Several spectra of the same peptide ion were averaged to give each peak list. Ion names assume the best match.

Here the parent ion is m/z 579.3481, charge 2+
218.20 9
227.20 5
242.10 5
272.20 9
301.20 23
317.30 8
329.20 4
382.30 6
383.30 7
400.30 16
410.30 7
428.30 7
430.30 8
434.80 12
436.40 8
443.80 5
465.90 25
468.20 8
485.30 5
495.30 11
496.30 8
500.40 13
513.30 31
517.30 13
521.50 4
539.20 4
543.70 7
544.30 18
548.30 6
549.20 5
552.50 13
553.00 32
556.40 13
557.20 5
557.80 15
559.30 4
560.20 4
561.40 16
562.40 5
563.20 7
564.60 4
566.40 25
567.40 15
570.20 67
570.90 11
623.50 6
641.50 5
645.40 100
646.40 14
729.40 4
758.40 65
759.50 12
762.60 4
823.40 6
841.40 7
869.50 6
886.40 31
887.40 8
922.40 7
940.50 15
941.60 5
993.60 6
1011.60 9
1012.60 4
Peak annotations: 218.20: y2; 272.20: b3; 317.30: y3; 382.30: b4-H2O; 383.30: b4-NH3; 400.30: b4; 430.30: y4; 434.80: y9-H2O++; 443.80: y9++; 485.30: a5; 495.30: b5-H2O; 500.40: y10++; 513.30: b5; 517.30: y5; 556.40: y6-H2O or a6; 566.40: b6-H2O; 570.20: precursor-H2O++; 645.40: y7; 646.40: y7 iso1; 758.40: y8; 759.50: y8 iso1; 823.40: b9-H2O; 841.40: b9; 869.50: y9-NH3; 886.40: y9; 887.40: y9 iso1; 940.50: b10; 941.60: b10 iso1; 993.60: b11-H2O; 1011.60: b11; 1012.60: b11 iso1
Rank 1: TGLQLAGSLVAK
Estimated confidence: 99%
Mods: none
Molecular formula: C51H92N14O16
Theoretical neutral mass: 1156.6816 Da
Matched intensity: 65%
Backbone bonds with an ion: 9 of 11
Order not shown by the fragments: T1-G2, A6-G7

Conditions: organism=Schizosaccharomyces pombe. Fragmentation mode: CID. The fragment scans are low resolution (about ±0.5 m/z).